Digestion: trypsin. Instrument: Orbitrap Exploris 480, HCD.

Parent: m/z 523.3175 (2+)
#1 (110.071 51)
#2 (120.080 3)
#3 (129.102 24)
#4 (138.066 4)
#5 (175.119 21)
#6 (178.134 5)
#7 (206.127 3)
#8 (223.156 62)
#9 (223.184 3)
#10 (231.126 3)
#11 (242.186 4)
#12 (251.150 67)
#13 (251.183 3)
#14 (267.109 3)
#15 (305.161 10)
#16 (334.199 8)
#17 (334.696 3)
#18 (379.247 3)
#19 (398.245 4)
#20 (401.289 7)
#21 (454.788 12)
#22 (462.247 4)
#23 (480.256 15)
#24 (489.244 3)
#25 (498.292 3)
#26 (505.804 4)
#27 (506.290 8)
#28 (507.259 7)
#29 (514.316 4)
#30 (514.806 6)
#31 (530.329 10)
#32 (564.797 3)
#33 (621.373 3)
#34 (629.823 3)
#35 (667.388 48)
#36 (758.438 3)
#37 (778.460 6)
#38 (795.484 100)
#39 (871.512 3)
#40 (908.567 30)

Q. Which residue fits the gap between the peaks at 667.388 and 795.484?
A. The step is 128.096; lysine (K) has residue mass 128.095 and matches it.

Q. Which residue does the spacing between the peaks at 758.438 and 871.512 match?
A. Taking the difference yields 113.074, in agreement with leucine or isoleucine (L/I), residue mass 113.084.

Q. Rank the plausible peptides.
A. HLKHELLR - 0.99

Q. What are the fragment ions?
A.
mz,ion
110.071,imm. H
175.119,y1
223.156,a2
242.186,internal LK
251.150,b2
267.109,internal HE
334.199,y5(2+)
379.247,b3
398.245,y6(2+)
401.289,y3
454.788,y7(2+)
498.292,b4-H2O
514.316,parent-H2O(2+)
514.806,parent-NH3(2+)
530.329,y4
667.388,y5
758.438,b6
778.460,y6-NH3
795.484,y6
871.512,b7
908.567,y7

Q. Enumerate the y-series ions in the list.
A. y1, y3, y4, y5, y6 and y7.

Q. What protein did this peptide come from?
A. GreA/GreB family elongation factor (Amuc_0531, B2UNZ9), residues 329 to 336.

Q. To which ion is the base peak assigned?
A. m/z 795.484 corresponds to y6, i.e. the last 6 residues (KHELLR), charge 1+.

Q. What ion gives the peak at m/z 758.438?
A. It is b6 at m/z 758.438: the first 6 residues (HLKHEL), charge 1+.